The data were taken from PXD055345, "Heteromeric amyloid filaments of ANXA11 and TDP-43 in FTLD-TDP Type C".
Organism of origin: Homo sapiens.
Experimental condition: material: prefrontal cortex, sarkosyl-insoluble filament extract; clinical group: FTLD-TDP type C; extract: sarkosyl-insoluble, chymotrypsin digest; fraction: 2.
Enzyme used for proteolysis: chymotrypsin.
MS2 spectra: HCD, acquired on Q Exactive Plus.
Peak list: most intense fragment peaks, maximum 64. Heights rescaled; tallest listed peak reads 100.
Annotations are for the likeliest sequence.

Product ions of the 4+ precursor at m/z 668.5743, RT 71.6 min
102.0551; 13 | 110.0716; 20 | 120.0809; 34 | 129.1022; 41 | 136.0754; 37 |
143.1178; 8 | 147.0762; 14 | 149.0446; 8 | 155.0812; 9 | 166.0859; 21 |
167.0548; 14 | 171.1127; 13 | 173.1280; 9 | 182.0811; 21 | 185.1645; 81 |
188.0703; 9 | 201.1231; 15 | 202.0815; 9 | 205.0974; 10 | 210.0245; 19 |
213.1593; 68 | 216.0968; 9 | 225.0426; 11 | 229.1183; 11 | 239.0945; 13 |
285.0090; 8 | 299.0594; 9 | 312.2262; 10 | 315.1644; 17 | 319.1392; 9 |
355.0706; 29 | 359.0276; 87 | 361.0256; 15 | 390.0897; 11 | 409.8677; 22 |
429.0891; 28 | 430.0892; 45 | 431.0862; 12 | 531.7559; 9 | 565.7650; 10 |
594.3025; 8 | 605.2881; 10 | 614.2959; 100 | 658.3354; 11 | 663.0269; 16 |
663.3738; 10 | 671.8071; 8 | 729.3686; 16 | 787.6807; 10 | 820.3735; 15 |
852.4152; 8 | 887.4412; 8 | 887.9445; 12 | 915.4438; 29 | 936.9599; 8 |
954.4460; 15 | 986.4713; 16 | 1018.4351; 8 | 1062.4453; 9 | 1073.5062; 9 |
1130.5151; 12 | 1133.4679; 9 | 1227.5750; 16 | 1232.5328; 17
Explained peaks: 102.06 imm E, 110.07 imm H, 120.08 imm F, 143.12 internal VA-CO, 155.08 internal PG, 166.09 y1, 171.11 internal VA, 185.16 a2, 213.16 b2, 216.10 internal GSA, 312.23 b3, 409.87 y13+++, 565.77 y12++, 605.29 y13-H2O++, 614.30 y13++, 658.34 y6, 671.81 y14++, 729.37 y7, 820.37 y24+++, 915.44 y9, 986.47 y10, 1073.51 y11, 1130.52 y12, 1227.58 y13
Match: VLVASKELEC[Carbamidomethyl]AEDPGSAGEAARAGHF (prob. 0.90)
Modifications: carbamidomethylation on C10
Molecular formula: C113H179N33O40S
Calculated mass: 2670.2708 Da
Explained intensity: 46%
Bond coverage: 11 of 25
Taxon: Homo sapiens
Observed mass: 2670.268 Da
Order taken from the database: V1-L2, A4-E12, G18-E19, A21-H25